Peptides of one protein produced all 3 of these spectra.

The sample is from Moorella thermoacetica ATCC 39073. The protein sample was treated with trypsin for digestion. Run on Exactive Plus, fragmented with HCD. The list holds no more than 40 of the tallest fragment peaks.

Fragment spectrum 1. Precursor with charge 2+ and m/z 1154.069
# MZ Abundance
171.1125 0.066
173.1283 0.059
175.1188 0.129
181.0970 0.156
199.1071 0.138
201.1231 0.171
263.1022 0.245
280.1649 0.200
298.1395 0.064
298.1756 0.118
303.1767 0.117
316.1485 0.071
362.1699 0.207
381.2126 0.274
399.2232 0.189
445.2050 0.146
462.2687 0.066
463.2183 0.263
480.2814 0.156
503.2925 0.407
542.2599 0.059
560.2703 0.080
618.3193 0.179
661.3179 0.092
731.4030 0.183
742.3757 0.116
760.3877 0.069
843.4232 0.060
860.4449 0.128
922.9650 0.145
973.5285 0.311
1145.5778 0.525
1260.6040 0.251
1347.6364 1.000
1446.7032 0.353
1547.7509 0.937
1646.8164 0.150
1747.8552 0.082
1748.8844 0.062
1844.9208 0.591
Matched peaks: 171.11 internal-TP-CO, 173.13 internal-VT-CO, 175.12 y1, 181.10 internal-TP-H2O, 199.11 internal-TP, 201.12 internal-VT, 263.10 b2, 280.16 internal-VTP-H2O, 298.14 internal-DVT-H2O, 298.18 internal-VTP, 303.18 y2, 316.15 internal-DVT, 362.17 b3, 399.22 internal-VTPT, 445.21 b4-H2O, 463.22 b4, 503.29 y4, 542.26 b5-H2O, 560.27 b5, 618.32 y5, 661.32 b6, 731.40 y6, 742.38 b7-H2O, 760.39 b7, 843.42 b8-H2O, 860.44 y7, 922.97 y17^2+, 973.53 y8, 1145.58 y10, 1260.60 y11, 1347.64 y12, 1446.70 y13, 1547.75 y14, 1646.82 y15, 1747.86 y16, 1844.92 y17
Possible identities:
- FDVTPTVTVSDGDLEIDTVQR (prob. 0.99)

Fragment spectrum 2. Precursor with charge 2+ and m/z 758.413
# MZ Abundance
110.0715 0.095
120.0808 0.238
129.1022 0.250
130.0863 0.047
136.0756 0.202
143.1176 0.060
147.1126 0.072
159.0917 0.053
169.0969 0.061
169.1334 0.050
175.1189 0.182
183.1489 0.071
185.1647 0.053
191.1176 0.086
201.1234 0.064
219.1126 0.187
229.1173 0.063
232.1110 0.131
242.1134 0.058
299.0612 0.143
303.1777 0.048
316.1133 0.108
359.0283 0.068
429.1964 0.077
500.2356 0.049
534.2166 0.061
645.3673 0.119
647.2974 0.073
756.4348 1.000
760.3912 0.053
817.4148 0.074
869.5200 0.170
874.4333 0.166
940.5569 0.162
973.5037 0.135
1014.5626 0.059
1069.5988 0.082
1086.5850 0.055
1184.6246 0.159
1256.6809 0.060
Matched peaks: 120.08 F immonium, 175.12 y1, 191.12 a2, 201.12 internal-SL, 219.11 b2, 229.12 internal-ID, 242.11 internal-PGS, 303.18 y3, 316.11 internal-DEA, 429.20 internal-AIDE, 647.30 b6, 756.43 y8, 760.39 b7, 869.52 y9, 940.56 y10, 1069.60 y11, 1184.62 y12
Possible identities:
- FAIDEALPGSLVAGR (prob. 0.99)

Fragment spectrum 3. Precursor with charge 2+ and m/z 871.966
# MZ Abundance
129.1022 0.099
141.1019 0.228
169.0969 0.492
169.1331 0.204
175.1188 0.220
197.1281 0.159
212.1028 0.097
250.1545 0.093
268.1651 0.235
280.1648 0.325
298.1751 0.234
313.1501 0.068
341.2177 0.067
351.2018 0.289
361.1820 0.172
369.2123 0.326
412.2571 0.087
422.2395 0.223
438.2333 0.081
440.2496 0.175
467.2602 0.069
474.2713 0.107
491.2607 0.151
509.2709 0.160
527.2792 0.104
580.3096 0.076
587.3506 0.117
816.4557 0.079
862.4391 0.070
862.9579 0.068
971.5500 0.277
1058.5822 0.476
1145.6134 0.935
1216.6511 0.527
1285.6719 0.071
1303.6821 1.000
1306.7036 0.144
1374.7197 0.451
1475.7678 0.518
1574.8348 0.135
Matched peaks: 141.10 a2, 169.10 b2, 169.13 internal-PV-CO, 175.12 y1, 197.13 internal-PV, 250.15 b3-H2O, 268.17 b3, 280.16 internal-PVT-H2O, 298.18 internal-PVT, 341.22 a4, 351.20 b4-H2O, 361.18 y3, 369.21 b4, 412.26 a5, 422.24 b5-H2O, 440.25 b5, 474.27 y4, 509.27 b6-H2O, 527.28 b6, 580.31 b7-H2O, 587.35 y5, 862.96 precursor-H2O^2+, 971.55 y9, 1058.58 y10, 1145.61 y11, 1216.65 y12, 1285.67 y13-H2O, 1303.68 y13, 1374.72 y14, 1475.77 y15, 1574.83 y16
Possible identities:
- APVTASASSTPSVIIGER (prob. 0.99)

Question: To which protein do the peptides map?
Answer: Copper amine oxidase-like protein (Moth_2343, Q2RG10).

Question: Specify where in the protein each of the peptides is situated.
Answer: FAIDEALPGSLVAGR (344-358), APVTASASSTPSVIIGER (456-473), FDVTPTVTVSDGDLEIDTVQR (525-545).

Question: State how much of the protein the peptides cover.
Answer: Sequence coverage: 54/751 residues, 7%.